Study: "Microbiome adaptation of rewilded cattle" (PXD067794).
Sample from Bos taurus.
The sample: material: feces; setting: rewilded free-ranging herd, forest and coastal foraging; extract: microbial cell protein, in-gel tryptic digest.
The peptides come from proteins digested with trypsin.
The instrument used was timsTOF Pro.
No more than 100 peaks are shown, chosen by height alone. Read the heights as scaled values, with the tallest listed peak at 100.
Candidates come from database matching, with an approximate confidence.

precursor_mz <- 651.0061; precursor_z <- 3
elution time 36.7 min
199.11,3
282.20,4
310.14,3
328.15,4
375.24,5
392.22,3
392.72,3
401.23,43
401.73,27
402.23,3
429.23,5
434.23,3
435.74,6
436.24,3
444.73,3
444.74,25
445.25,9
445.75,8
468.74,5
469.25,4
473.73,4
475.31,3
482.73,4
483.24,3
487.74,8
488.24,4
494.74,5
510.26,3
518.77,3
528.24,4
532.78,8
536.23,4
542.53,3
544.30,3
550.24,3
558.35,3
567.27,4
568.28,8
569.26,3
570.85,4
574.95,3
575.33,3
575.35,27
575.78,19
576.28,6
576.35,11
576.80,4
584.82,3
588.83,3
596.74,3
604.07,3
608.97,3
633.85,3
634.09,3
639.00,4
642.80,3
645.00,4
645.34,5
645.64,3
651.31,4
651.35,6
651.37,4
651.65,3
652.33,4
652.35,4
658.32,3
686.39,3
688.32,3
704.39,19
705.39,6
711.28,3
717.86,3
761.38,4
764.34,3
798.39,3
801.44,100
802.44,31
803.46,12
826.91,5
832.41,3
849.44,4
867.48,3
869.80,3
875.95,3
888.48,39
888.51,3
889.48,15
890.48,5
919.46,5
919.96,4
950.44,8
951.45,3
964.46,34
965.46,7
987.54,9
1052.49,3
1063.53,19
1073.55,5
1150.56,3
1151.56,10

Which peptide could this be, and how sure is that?
LSVEKDQ(deam)YVSPETVTVR (prob. 0.95)

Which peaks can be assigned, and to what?
| m/z | ion |
|---|---|
| 328.15 | PET internal |
| 375.24 | y3+ |
| 392.22 | y7-H2O++ |
| 401.23 | y7++ |
| 401.73 | y7++ 13C |
| 402.23 | y7++ 13C2 |
| 429.23 | b4+ |
| 435.74 | y8-H2O++ |
| 436.24 | y8-H2O++ 13C |
| 444.74 | y8++ |
| 445.25 | y8++ 13C |
| 445.75 | y8++ 13C2 |
| 473.73 | b8-H2O++ |
| 482.73 | b8++ |
| 567.27 | b10-NH3++ |
| 575.35 | y5+ |
| 575.78 | b10++ |
| 576.28 | b10++ 13C |
| 576.35 | y5+ 13C |
| 645.00 | parent-H2O+++ |
| 645.34 | parent-NH3+++ |
| 686.39 | y6-H2O+ |
| 704.39 | y6+ |
| 705.39 | y6+ 13C |
| 801.44 | y7+ |
| 802.44 | y7+ 13C |
| 875.95 | y15++ |
| 888.48 | y8+ |
| 889.48 | y8+ 13C |
| 890.48 | y8+ 13C2 |
| 919.46 | y16++ |
| 919.96 | y16++ 13C |
| 964.46 | b8+ |
| 965.46 | b8+ 13C |
| 987.54 | y9+ |
| 1063.53 | b9+ |
| 1150.56 | b10+ |

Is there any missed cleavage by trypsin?
1 skipped, after K5.

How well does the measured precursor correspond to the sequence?
The m/z should be 651.0055 in theory, so the error is +1.0 ppm.